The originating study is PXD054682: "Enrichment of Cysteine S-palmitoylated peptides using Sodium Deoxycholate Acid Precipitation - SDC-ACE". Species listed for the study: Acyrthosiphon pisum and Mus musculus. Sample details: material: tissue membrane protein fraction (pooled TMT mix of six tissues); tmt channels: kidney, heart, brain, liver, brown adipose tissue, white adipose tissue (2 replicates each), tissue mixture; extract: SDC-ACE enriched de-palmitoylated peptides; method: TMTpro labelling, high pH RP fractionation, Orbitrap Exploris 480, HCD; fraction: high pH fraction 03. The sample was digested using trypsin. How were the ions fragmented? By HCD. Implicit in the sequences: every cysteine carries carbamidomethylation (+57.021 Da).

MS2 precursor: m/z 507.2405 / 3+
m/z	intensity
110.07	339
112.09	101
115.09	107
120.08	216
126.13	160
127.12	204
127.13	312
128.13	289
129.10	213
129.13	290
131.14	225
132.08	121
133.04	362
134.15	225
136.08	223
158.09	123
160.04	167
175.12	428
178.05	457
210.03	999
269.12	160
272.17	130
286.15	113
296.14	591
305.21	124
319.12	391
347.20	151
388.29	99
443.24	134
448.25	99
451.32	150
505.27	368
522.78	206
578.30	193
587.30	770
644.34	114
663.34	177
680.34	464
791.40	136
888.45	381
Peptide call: CWERPGAGTGTATR (prob. 99%)
Mods: only the fixed ones; Elemental formula: C62H98N22O21S; Calculated monoisotopic mass: 1518.6998 Da; Explained intensity: 42%; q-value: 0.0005; Protein: E3 ubiquitin-protein ligase TRIM7 (Trim7, Q923T7); Species: Mus musculus; Precursor neutral mass: 1518.700 Da; Stretches of unproven order: G6-A7, G8-T9, A12-T13
Fragment ions: y12^2+ (587.30), y13^2+ (680.34), y1 (175.12), a2 (319.12), y10 (888.45), y5 (505.27), a1 (133.04), y11^2+ (522.78), y12-H2O^2+ (578.30), y7 (663.34), y3 (347.20), y9 (791.40), y1-NH3 (158.09), internal ER (286.15), imm R-NH3 (112.09), y4 (448.25)